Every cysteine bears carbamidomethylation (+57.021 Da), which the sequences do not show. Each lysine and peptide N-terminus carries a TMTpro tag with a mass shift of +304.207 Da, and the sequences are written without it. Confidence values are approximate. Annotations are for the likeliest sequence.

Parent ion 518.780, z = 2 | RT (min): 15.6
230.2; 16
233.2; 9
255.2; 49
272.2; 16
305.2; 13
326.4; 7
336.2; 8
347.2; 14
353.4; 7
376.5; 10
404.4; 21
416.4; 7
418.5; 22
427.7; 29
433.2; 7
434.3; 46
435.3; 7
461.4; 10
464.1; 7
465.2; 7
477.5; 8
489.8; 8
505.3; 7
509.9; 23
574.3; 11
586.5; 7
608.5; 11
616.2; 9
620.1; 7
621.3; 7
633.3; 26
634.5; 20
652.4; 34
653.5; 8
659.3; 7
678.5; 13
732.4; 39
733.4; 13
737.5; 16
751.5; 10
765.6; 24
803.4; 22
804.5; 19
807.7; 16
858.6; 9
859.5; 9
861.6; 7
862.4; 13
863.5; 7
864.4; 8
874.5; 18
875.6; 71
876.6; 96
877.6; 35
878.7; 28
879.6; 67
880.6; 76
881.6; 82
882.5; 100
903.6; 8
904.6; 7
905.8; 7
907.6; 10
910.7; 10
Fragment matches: 272.2 -> y2 | 416.4 -> y4 | 633.3 -> y6 | 404.4 -> b1 | 461.4 -> b2 | 621.3 -> b3 | 678.5 -> b4 | 765.6 -> b5 | 862.4 -> b6 | 376.5 -> a1 | 509.9 -> precursor-H2O^2 | 863.5 -> b6 iso1
Hits:
  VGCGSPR (confidence 90%)
Elemental formula: C36[13C]7H74N12[15N]2O13S; Monoisotopic mass: 1035.5456 Da; Share of listed intensity explained: 13%; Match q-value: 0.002; Protein: Monofunctional C1-tetrahydrofolate synthase, mitochondrial (MTHFD1L, Q6UB35); Residues: 300-306; Precursor neutral mass: 1035.545 Da

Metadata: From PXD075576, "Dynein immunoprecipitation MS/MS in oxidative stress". Sample source (organism): Homo sapiens. For digestion, trypsin was used. Instrument: Orbitrap Eclipse, HCD. Fragments were measured at unit resolution, so match them within 0.5 m/z.